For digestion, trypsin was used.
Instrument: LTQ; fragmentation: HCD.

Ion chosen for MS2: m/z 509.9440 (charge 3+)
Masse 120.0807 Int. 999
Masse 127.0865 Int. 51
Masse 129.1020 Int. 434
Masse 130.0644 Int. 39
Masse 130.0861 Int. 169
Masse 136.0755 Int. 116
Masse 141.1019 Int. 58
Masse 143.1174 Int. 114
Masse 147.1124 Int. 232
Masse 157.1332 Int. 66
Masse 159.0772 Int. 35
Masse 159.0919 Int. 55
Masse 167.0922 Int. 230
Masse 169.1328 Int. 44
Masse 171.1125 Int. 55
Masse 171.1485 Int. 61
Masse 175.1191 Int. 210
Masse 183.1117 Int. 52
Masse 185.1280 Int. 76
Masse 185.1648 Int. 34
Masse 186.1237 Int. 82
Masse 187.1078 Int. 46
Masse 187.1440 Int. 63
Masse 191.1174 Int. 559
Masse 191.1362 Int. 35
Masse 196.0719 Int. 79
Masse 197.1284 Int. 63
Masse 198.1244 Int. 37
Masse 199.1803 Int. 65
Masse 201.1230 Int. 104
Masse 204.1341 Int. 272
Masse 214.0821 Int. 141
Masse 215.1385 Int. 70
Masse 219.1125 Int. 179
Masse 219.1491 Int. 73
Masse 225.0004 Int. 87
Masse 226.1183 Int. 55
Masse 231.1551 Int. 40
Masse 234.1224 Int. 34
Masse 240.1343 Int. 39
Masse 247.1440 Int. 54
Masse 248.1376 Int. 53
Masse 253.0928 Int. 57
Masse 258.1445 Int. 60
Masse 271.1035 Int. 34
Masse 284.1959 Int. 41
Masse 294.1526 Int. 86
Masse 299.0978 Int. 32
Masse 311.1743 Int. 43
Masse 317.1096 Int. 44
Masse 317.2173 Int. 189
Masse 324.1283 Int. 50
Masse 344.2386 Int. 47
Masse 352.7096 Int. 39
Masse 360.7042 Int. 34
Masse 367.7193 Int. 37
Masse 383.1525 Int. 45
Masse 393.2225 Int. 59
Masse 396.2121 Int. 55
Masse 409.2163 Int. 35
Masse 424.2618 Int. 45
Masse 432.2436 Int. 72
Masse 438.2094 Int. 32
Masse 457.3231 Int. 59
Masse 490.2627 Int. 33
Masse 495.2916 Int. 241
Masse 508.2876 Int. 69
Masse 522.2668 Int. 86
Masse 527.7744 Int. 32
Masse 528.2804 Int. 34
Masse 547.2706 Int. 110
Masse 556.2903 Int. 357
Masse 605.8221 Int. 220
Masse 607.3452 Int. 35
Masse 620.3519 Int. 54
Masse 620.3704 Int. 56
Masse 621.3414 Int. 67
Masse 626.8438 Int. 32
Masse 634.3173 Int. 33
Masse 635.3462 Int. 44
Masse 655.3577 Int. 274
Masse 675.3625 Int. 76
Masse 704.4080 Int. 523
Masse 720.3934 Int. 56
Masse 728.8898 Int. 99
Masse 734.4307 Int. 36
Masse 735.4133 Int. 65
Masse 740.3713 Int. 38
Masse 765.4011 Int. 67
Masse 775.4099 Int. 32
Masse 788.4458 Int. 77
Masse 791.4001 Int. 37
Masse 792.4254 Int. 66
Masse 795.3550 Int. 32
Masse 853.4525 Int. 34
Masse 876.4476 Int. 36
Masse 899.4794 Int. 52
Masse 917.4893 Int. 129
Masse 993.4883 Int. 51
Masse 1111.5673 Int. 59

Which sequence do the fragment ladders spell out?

The precursor's neutral mass is 1526.810 Da, given m/z 509.9440 and charge 3+.

With water plus a proton (19.018) as the starting point, the y ladder from the C-terminus reads:
y1 147.1124: +128.0946 = K
y2 204.1341: +57.0217 = G
y3 317.2173: +113.0832 = L/I
y4 432.2436: +115.0263 = D
y5 547.2706: +115.0270 = D
y6 675.3625: +128.0919 = K
y7 788.4458: +113.0833 = L/I
y8 917.4893: +129.0435 = E
y9 1111.5673: +194.0780 = H(+57.02)
Delta mass, final y ion to intact peptide (MH+): 416.25 = a stretch of undetermined residues

Reading the b ions from the N-terminus, with a proton (1.007) as the start:
b2 219.1125: +218.1052 = a gap that fits A + F (order open)
b? 740.3713: +521.2588 = a stretch of undetermined residues
b? 853.4525: +113.0812 = L/I

Between the cleavages of b 219.1125 and y 1111.5673, by the precursor mass: 198.14 = a gap consistent with V + V

Combined: {218.1052}{198.14}H(+57.02)ELKDDLGK. These steps give only the mass of each gap. L = Leu or Ile.

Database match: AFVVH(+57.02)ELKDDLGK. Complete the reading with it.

Gap 218.1052 -> AF (218.106)
Gap 198.14 -> VV (198.137)
The peptide's calculated mass is 1526.809 Da.

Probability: 90%
Peak identities: 120.08 [immonium F], 129.10 [y1-H2O], 130.09 [y1-NH3], 143.12 [internal LG-CO], 147.11 [y1], 171.11 [internal LG], 186.12 [y2-H2O], 187.11 [y2-NH3], 191.12 [a2], 204.13 [y2], 219.11 [b2], 219.15 [internal FV-CO], 247.14 [internal FV], 294.15 [internal VH(+57.02)], 317.22 [y3], 324.13 [internal H(+57.02)E], 393.22 [internal VVH(+57.02)], 432.24 [y4], 522.27 [internal VVH(+57.02)E], 547.27 [y5], 556.29 [y9++], 605.82 [y10++], 655.36 [y11++], 675.36 [y6], 728.89 [y12++], 740.37 [b6], 788.45 [y7], 853.45 [b7], 899.48 [y8-H2O], 917.49 [y8], 1111.57 [y9]